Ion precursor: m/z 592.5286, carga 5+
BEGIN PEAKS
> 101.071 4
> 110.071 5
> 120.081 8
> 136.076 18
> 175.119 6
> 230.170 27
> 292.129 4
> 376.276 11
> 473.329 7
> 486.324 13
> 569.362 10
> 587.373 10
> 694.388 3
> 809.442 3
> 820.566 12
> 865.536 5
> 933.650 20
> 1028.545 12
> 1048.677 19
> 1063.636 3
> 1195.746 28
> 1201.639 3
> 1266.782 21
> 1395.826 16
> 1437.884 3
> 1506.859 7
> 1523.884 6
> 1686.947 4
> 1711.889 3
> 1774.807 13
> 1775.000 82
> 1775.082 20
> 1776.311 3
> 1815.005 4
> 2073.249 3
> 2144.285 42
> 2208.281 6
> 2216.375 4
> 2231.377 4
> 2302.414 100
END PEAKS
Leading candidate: K(+229.16)QTIDNSQGAYQEAFDISK(+229.16)K(+229.16)
Chance of being right: 0.70
Close rivals: (+229.16)-KQTIDNSQGAYQEAFDISK(+229.16)K(+229.16) (0.30)
Protein: 14-3-3 protein theta (YWHAQ, P27348); Protein positions: 139-158; Protein's organism: Homo sapiens; Observed mass: 2957.607 Da
Interpreted peaks (top candidate):
- immonium Q, 101.071
- immonium F, 120.081
- immonium Y, 136.076
- tag ion, 230.170
- internal GAY, 292.129
- y(1)+, 376.276
- b(2)+, 486.324
- b(3)-H2O+, 569.362
- b(3)+, 587.373
- y(3)+, 820.566
- y(4)+, 933.650
- y(5)+, 1048.677
- y(6)+, 1195.746
- b(9)+, 1201.639
- y(7)+, 1266.782
- y(8)+, 1395.826
- y(9)-NH3+, 1506.859
- y(9)+, 1523.884
- y(10)+, 1686.947
- y(12)+, 1815.005

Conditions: This one is from Homo sapiens. Sample conditions: material: esophageal biopsy; multiplexed: Barrett's esophagus, paired adjacent normal and non-Barrett's control biopsies. enzyme=trypsin. These spectra were measured on Q Exactive HF-X. Fragments with a clear isotope pattern were recalculated as singly charged ions.